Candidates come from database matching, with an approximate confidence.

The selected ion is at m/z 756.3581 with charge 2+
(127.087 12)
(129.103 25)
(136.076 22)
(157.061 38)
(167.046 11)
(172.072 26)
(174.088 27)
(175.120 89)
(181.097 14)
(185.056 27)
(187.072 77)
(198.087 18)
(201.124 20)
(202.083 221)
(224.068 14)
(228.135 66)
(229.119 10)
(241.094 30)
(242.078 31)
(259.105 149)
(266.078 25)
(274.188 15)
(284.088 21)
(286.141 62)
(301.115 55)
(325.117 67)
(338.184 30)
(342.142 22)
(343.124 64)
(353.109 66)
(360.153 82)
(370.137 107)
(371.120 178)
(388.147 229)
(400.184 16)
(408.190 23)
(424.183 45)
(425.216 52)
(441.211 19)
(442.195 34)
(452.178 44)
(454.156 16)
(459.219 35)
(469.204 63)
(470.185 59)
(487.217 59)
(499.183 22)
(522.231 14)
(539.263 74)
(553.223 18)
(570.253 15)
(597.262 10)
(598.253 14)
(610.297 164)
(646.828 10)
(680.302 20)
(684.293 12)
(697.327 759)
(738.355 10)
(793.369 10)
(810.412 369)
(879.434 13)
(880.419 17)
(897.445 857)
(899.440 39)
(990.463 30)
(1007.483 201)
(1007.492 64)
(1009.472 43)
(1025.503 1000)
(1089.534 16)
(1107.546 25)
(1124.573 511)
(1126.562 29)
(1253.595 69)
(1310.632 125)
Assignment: SNGEVQSISANSYR (0.99)
Molecular formula: C61H98N20O25; Calculated monoisotopic mass: 1510.7012 Da; Bond coverage: 12 of 13; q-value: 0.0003; Source protein: Phage tail protein (HWQ14_08370, A0A7H8UCV9); Protein positions: 421-434
Assigned peaks:
imm Y: 136.076
int NG: 172.072
a2: 174.088
y1: 175.120
b2-17: 185.056
int GE: 187.072
int SI: 201.124
b2: 202.083
int VQ: 228.135
int EV: 229.119
b3-18: 241.094
b3-17: 242.078
b3: 259.105
int GEV: 286.141
int NGE: 301.115
y2: 338.184
a4: 360.153
b4-18: 370.137
b4-17: 371.120
b4: 388.147
int NGEV: 400.184
y3-17: 408.190
y3: 425.216
a5: 459.219
b5-18: 469.204
b5-17: 470.185
b5: 487.217
y4-17: 522.231
y4: 539.263
b6-18: 597.262
b6-17: 598.253
y5: 610.297
y6-17: 680.302
b7-18: 684.293
y6: 697.327
y7: 810.412
y8-18: 879.434
y8-17: 880.419
y8: 897.445
y9-18: 1007.492
y9: 1025.503
y10-17: 1107.546
y10: 1124.573
y12: 1310.632

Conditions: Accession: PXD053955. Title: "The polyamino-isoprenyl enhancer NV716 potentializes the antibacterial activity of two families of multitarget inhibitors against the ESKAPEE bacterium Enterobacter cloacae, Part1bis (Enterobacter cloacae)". organism=Enterobacter cloacae. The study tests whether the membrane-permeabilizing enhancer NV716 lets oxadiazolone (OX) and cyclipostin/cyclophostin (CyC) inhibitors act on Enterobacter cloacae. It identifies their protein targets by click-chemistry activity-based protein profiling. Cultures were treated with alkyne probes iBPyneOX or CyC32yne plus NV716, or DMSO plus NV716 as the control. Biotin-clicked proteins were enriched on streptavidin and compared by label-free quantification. The proteins had been digested by trypsin. Instrument = Q Exactive Plus. Fragments with a clear isotope pattern were recalculated as singly charged ions.